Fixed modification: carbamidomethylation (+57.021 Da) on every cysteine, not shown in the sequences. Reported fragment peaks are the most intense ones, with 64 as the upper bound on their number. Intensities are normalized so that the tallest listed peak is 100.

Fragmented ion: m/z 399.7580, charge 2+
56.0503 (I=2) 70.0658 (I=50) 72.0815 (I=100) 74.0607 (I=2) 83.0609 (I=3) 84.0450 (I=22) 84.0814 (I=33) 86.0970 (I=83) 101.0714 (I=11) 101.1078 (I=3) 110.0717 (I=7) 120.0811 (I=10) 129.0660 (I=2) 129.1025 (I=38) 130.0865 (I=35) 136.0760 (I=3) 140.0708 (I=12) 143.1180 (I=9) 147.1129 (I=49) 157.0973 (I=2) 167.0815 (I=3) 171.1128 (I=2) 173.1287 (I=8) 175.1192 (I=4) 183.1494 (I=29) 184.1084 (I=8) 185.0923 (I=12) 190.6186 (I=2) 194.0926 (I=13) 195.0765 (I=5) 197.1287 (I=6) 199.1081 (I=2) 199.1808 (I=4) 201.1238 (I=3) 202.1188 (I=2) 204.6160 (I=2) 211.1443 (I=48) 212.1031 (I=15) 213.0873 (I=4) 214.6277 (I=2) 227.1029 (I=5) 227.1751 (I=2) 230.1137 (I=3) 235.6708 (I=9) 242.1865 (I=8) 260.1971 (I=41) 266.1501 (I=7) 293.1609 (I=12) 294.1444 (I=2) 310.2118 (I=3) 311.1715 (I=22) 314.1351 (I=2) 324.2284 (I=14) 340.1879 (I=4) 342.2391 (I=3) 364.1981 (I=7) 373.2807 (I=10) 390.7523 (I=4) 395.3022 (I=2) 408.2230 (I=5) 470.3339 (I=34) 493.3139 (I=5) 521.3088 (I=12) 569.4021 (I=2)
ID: QTVPLLK
Probability correct: 99%
Theoretical neutral mass: 797.5011 Da | Precursor error: +0.4 ppm | Observed mass: 797.501 Da
What each peak is:
- 147.11: y1+ +K
- 260.20: y2+ +L
- 373.28: y3+ +L
- 470.33: y4+ +P
- 235.67: y4++
- 569.40: y5+ +V
- 230.11: b2+ +QT
- 129.10: y1-H2O+
- 130.09: y1-NH3+
- 242.19: y2-H2O+
- 212.10: b2-H2O+
- 213.09: b2-NH3+
- 311.17: b3-H2O+
- 408.22: b4-H2O+
- 521.31: b5-H2O+
- 101.07: a1+
- 202.12: a2+
- 390.75: precursor-H2O++
- 173.13: internal TV-CO
- 183.15: internal PL-CO
- 197.13: internal VP
- 199.18: internal LL-CO
- 201.12: internal TV
- 211.14: internal PL
- 227.18: internal LL
- 310.21: internal VPL
- 324.23: internal PLL
- 70.07: Imm-P
- 72.08: Imm-V
- 74.06: Imm-T
- 84.05: Imm-Q-NH3
- 84.08: Imm-K-NH3
- 86.10: Imm-L/I
- 101.11: Imm-K

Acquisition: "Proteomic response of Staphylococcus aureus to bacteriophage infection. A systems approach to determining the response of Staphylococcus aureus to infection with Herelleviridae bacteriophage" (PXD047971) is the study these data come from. Origin (species): Staphylococcus aureus. Conditions of this sample: strain: SA191REV (sequence type 239); material: cells; medium: LB. Enzyme: trypsin. These spectra were measured on Q Exactive HF.